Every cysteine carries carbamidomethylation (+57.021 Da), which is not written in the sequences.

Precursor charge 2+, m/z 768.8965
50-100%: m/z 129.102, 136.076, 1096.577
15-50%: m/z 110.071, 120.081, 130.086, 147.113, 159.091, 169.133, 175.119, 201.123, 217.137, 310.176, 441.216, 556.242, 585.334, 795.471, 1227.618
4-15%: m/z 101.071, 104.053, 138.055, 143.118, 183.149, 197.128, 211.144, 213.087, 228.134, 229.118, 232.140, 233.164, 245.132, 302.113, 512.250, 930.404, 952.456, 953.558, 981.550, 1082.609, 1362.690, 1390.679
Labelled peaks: 1096.577 is b9 | 136.076 is immonium Y | 129.102 is y1-H2O | 147.113 is y1 | 310.176 is y2 | 795.471 is b7 | 1227.618 is b10 | 441.216 is y3 | 130.086 is y1-NH3 | 585.334 is b5 | 159.091 is immonium W | 201.123 is internal LS | 556.242 is y4 | 1390.679 is b11 | 1362.690 is a11 | 512.250 is internal PLWD | 981.550 is b8 | 183.149 is internal PL-CO | 952.456 is y7 | 104.053 is immonium M | 302.113 is internal WD | 953.558 is a8 | 211.144 is internal PL | 229.118 is internal DL
Peptide call: LRDLSPLWDMYK (confidence 98%)
Modifications: none
Monoisotopic mass: 1535.7806 Da
Precursor error: -1.4 ppm
Backbone bonds with an ion: 6 of 11
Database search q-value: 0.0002
Order not shown by the fragments: L1-S5, P6-L7

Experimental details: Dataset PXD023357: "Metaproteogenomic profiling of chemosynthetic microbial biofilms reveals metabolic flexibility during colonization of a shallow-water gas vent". Experimental condition: organism: microbial mat metagenome (Epsilon- and Gammaproteobacteria); material: filamentous microbial biofilm; setting: shallow-water marine gas vent, about 3 m depth; extract: total protein, Laemmli buffer and urea, in-gel trypsin digest; method: label-free nanoLC-MS/MS, C18, Q Exactive HF, data-dependent acquisition. Peptides were produced with trypsin as the protease.